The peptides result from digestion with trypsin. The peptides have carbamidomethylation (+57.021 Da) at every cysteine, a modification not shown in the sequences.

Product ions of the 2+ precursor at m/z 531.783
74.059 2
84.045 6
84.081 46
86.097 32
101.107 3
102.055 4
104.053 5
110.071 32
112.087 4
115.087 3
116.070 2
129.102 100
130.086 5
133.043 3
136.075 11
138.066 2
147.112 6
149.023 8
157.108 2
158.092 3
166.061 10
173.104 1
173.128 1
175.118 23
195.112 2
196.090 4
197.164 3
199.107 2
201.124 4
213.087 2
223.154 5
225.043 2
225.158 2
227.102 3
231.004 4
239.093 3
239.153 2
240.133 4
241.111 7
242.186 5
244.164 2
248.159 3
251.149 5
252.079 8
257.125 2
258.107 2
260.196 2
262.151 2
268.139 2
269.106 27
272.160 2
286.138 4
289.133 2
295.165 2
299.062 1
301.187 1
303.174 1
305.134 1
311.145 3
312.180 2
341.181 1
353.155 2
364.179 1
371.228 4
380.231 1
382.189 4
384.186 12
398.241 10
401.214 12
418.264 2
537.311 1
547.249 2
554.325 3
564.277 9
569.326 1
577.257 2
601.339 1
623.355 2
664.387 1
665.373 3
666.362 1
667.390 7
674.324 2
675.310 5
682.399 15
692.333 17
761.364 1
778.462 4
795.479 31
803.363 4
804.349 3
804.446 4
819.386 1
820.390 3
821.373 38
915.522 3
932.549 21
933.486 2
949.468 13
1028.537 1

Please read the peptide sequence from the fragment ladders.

The 2+ precursor ion, m/z 531.783, has neutral mass 1061.551 Da.

y ions: C-terminus first, starting mass water plus a proton (19.018):
y1 175.118: +156.100 = R
y3 401.214: +226.096 = a mass that would fit E + P
y4 564.277: +163.063 = Y
y5 692.333: +128.056 = Q
y6 821.373: +129.040 = E
y7 949.468: +128.095 = K
What remains between the final y ion and the whole peptide (MH+)? 113.09 = L/I

b-ion series, N-terminus onward, starting at 1.007 (a proton):
b2 242.186: +241.179 = a mass that would fit K + L/I
b3 371.228: +129.042 = E

That gives LKEQY{226.096}R; these steps do not settle the rest. Leu and Ile weigh the same, so both are written L.

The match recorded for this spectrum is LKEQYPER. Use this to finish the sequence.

PE weighs 226.095, for the gap of 226.096.
The peptide's calculated mass is 1061.551 Da.

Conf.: 99%
Ion assignments: 84.08 -> imm K-NH3, 821.37 -> y6, 86.10 -> imm L/I, 175.12 -> y1, 692.33 -> y5, 949.47 -> y7, 384.19 -> y3-NH3, 401.21 -> y3, 136.08 -> imm Y, 564.28 -> y4, 84.05 -> imm E-H2O, 675.31 -> y5-NH3, 242.19 -> b2, 102.06 -> imm E, 803.36 -> y6-H2O, 371.23 -> b3, 112.09 -> imm R-NH3, 158.09 -> y1-NH3, 101.11 -> imm K, 804.35 -> y6-NH3, 225.16 -> b2-NH3, 547.25 -> y4-NH3, 674.32 -> y5-H2O, 157.11 -> y1-H2O